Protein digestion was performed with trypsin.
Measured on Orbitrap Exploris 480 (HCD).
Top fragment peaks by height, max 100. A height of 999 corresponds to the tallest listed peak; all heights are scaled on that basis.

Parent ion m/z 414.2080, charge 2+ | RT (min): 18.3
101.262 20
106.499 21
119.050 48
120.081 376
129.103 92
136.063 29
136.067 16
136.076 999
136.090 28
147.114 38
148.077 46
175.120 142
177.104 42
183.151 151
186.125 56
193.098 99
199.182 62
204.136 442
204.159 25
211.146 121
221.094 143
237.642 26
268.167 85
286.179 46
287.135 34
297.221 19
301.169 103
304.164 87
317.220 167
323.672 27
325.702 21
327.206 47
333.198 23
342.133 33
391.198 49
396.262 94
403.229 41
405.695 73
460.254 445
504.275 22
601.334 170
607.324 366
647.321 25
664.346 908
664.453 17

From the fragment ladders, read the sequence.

The precursor at m/z 414.2080, charge 2+, has a neutral mass of 826.401 Da.

y series, read from the C-terminus, starting from water plus a proton (19.018):
y1 175.120: +156.102 = R
y2 304.164: +129.044 = E
y3 403.229: +99.065 = V
y4 460.254: +57.025 = G
y5 607.324: +147.070 = F
y6 664.346: +57.022 = G
Intact peptide (MH+) less the final y ion: 163.06 = Y

So the match is YGFGVER, and its mass works out to 826.397 Da.

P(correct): 99%
Fragment assignments: 136.076 imm(Y); 664.346 y6; 460.254 y4; 120.081 imm(F); 607.324 y5; 221.094 b2; 175.120 y1; 193.098 a2; 304.164 y2; 405.695 precursor-17(2+); 403.229 y3; 287.135 y2-17; 323.672 y6-18(2+); 647.321 y6-17